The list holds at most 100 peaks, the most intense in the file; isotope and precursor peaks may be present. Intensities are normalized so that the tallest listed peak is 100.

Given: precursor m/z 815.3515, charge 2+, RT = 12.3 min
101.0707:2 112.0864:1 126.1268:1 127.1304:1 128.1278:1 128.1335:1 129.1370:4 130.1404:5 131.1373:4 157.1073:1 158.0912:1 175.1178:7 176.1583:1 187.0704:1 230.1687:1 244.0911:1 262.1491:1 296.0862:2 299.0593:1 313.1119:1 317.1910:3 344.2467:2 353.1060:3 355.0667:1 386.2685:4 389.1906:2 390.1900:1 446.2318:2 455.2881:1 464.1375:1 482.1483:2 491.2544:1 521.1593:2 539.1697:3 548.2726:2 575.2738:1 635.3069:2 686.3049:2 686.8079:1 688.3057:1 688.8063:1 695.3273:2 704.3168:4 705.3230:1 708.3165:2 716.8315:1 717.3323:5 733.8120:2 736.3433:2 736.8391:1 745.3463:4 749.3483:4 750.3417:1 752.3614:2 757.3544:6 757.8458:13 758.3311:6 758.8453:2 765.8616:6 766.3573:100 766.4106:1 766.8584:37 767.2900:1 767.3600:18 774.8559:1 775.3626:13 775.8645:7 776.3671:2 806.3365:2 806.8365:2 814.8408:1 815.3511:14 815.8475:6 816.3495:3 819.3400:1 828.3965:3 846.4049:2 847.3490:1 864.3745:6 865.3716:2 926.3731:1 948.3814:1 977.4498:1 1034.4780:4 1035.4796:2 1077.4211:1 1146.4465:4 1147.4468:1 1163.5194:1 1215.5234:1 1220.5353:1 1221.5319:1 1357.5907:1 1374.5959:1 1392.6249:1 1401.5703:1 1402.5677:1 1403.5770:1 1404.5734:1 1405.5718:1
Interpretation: (+229.16)-RS(+79.97)EEDEEEAAR
Posterior probability: 99%
PTMs: a TMT 6/10/11-plex tag on the N-terminus and phosphorylation on S2
Calculated monoisotopic mass: 1628.6882 Da
Error: +0.1 ppm
Intensity explained: 56%
Cleavages seen: 9 of 10
Neutral mass: 1628.688 Da
Explained peaks: 766.3573 -> p-H3PO4^2+, 766.8584 -> p-H3PO4^2+ M+1, 767.3600 -> p-H3PO4^2+ M+2, 175.1178 -> y1, 130.1404 -> reporter ion, 129.1370 -> reporter ion, 131.1373 -> reporter ion, 1146.4465 -> y10-H3PO4, 704.3168 -> y6, 386.2685 -> b1, 317.1910 -> y3, 828.3965 -> b5-H3PO4, 806.8365 -> p-NH3^2+, 686.3049 -> y6-H2O, 446.2318 -> y4, 806.3365 -> p-H2O^2+, 112.0864 -> R-NH3 immonium, 926.3731 -> b5, 819.3400 -> y7, 1147.4468 -> y10-H3PO4 M+1, 1215.5234 -> b8-H3PO4, 127.1304 -> reporter ion, 575.2738 -> y5, 128.1278 -> reporter ion, 1077.4211 -> y9, 705.3230 -> y6 M+1, 455.2881 -> b2-H3PO4, 1357.5907 -> b10-H3PO4, 158.0912 -> y1-NH3, 230.1687 -> intact tag, 128.1335 -> reporter ion, 126.1268 -> reporter ion, 157.1073 -> y1-H2O, 948.3814 -> y8

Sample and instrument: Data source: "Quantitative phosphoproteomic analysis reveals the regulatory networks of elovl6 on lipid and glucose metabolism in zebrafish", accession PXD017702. Organism(s): Danio rerio. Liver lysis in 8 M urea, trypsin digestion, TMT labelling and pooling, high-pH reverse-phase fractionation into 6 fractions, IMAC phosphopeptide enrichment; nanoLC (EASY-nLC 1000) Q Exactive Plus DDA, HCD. Conditions of this sample: material: liver; extract: IMAC phosphopeptide enrichment; tmt mix: wild type and elovl6 knockout livers. Peptides were produced with trypsin as the protease. Peptides were fragmented with HCD and the spectra were recorded on Q Exactive Plus.